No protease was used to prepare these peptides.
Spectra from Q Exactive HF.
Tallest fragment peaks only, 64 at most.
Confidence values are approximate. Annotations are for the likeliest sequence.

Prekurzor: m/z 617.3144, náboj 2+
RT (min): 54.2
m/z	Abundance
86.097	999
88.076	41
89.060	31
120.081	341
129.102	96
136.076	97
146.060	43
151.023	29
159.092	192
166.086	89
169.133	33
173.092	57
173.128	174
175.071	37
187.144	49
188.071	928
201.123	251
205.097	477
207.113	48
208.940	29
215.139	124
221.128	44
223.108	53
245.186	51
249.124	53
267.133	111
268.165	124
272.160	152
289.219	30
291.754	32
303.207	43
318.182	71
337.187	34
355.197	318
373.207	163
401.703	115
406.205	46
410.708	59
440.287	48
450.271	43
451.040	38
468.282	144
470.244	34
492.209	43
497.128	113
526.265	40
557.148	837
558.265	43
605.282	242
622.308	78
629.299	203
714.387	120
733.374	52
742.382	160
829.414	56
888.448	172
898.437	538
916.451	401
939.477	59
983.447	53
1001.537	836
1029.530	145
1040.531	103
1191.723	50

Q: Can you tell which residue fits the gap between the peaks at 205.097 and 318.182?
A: For a gap of 113.085, the match is leucine or isoleucine (L/I), with residue mass 113.084.

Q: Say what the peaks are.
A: 205.10 = y1 +W | 318.18 = y2 +L | 173.09 = b2 +AT | 558.27 = b5 +DRN | 629.30 = b6 +A | 742.38 = b7 +L | 829.41 = b8 +S | 916.45 = b9 +S | 1029.53 = b10 +L | 406.21 = b8-H2O++ | 898.44 = b9-H2O | 714.39 = a7 | 888.45 = a9 | 1001.54 = a10 | 272.16 = internal ALS | 86.10 = imm. L/I | 159.09 = imm. W

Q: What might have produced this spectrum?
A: ATDRNALSSLW
Certainty: confident, 99%